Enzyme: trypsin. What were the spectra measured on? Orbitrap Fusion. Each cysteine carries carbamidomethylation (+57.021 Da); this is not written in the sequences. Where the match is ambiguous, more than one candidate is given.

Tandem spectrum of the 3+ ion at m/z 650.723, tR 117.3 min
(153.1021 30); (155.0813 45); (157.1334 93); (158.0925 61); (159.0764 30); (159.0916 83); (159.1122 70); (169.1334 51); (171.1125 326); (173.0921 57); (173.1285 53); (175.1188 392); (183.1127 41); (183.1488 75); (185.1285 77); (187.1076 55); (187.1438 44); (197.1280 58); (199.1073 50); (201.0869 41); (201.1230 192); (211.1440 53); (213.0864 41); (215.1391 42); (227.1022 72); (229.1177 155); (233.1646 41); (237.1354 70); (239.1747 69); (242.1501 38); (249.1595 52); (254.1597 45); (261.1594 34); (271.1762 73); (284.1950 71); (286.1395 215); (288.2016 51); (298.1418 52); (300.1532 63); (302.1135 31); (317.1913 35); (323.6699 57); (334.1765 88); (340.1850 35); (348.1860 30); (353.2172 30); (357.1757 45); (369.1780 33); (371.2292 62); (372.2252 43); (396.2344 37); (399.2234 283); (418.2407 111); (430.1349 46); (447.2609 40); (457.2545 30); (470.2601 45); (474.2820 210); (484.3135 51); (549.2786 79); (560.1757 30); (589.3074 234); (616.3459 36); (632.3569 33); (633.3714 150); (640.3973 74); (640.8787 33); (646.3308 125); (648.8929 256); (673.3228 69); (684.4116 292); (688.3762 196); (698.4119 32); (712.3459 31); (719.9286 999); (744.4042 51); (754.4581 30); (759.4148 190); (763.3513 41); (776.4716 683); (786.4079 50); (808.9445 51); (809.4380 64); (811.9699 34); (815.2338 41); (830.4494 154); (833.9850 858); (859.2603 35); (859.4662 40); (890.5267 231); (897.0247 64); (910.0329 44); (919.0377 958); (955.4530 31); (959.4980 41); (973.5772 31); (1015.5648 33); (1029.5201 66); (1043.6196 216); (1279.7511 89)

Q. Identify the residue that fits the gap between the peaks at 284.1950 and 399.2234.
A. The residue matching the gap of 115.0284 is aspartate (D), residue mass 115.0269.

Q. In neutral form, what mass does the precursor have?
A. That works out to 1949.147 Da: (m/z − 1.00728) × 3.

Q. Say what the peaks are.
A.
* 153.1021 = b2-H2O+
* 157.1334 = int. IA-CO
* 158.0925 = y1-NH3+
* 169.1334 = int. PV-CO
* 171.1125 = b2+
* 175.1188 = y1+
* 185.1285 = int. IA
* 187.1438 = int. LT-CO
* 197.1280 = int. PV
* 199.1073 = int. TP
* 201.1230 = int. LD-CO
* 215.1391 = int. LT
* 229.1177 = int. LD
* 254.1597 = int. PR
* 271.1762 = y2-NH3+
* 284.1950 = b3+
* 286.1395 = int. GLD
* 288.2016 = y2+
* 300.1532 = int. DIA
* 317.1913 = y5++
* 353.2172 = int. IAAP
* 371.2292 = a4+
* 372.2252 = y3-NH3+
* 396.2344 = int. AAPR
* 399.2234 = b4+
* 616.3459 = y5-NH3+
* 633.3714 = y5+
* 648.8929 = y11++
* 684.4116 = y12++
* 719.9286 = y13++
* 776.4716 = y14++
* 833.9850 = y15++
* 890.5267 = y16++
* 910.0329 = y17-H2O++
* 919.0377 = y17++
* 1043.6196 = y9+
* 1279.7511 = y11-NH3+

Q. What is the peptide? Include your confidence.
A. IGLDIAAPRPVLTPFTLR (confidence 99%)
Probably mixed in: AHGNGPASAVGPEPEAAPIEAMGLGWLSTHGSGK (5+, m/z 651.52): y4+ 348.1860, y7+ 673.3228, b9+ 763.3513, y8+ 786.4079